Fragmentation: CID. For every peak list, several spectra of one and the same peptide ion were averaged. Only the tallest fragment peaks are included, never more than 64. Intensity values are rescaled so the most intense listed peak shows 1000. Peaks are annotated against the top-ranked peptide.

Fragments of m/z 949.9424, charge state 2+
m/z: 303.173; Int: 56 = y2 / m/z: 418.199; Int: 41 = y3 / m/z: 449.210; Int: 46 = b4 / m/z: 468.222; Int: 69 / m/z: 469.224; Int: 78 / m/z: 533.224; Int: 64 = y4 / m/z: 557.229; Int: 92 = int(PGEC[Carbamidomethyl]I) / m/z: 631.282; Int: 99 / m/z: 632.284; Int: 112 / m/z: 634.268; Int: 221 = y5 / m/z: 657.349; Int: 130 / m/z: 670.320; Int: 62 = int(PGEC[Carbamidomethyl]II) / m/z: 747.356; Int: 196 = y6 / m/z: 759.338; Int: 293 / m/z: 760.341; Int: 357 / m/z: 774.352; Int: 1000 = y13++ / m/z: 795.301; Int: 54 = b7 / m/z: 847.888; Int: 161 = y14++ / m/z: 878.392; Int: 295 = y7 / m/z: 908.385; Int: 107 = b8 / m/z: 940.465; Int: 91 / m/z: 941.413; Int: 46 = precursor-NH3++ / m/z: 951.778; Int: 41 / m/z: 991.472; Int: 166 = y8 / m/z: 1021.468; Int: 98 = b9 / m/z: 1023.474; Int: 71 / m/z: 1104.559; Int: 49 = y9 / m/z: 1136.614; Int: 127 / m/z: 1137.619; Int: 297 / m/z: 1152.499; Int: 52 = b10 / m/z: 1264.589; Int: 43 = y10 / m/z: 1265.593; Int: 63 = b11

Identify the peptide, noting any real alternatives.
FGFPGEC[Carbamidomethyl]IIMLTDDQR
Conf.: 0.99

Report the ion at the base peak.
Identity of m/z 774.352: y13++ - the last 13 residues (PGECIIMLTDDQR), charge 2+.

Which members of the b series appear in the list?
b4, b7, b8, b9, b10 and b11.

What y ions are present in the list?
y2, y3, y4, y5, y6, y7, y8, y9, y10, y13 and y14.